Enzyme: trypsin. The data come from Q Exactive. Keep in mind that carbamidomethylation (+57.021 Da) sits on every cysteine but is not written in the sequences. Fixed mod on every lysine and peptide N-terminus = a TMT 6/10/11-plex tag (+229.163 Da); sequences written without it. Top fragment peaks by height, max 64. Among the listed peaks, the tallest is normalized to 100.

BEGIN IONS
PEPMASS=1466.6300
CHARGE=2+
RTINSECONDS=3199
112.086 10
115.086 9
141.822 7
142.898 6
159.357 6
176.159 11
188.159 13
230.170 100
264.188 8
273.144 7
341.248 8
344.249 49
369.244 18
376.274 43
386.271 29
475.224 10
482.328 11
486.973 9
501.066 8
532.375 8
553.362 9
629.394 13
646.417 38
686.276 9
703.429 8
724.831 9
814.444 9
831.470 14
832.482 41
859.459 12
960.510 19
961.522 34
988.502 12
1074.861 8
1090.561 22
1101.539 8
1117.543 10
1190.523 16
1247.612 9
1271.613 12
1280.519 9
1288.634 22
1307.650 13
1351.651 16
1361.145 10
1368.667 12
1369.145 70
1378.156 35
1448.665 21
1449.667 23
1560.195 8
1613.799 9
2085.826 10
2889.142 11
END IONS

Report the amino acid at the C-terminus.
Lysine, symbol K.

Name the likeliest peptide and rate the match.
RIACEEEFS[+79.9663]DS[+79.9663]EEEGEGGRK [high]

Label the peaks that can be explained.
intact tag = 230.170, y(1) = 376.274, y(6) = 832.482, y(4) = 646.417, y(7) = 961.522, b(1) = 386.271, b(10)-H3PO4 isotope = 1449.667, y(8) = 1090.561, y(10)-H3PO4 = 1288.634, b(10)-H3PO4 = 1448.665, a(6) = 960.510, a(5) = 831.470, y(4)-NH3 = 629.394, b(6) = 988.502, b(5) = 859.459, b(2)-NH3 = 482.328, b(7) = 1117.543, imm(R-NH3) = 112.086, b(3)-NH3 = 553.362, b(10)-H3PO4 2+ = 724.831, y(2) = 532.375

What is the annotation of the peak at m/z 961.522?
The peak at m/z 961.522 is y(7): the last 7 residues (EGEGGRK), charge 1+.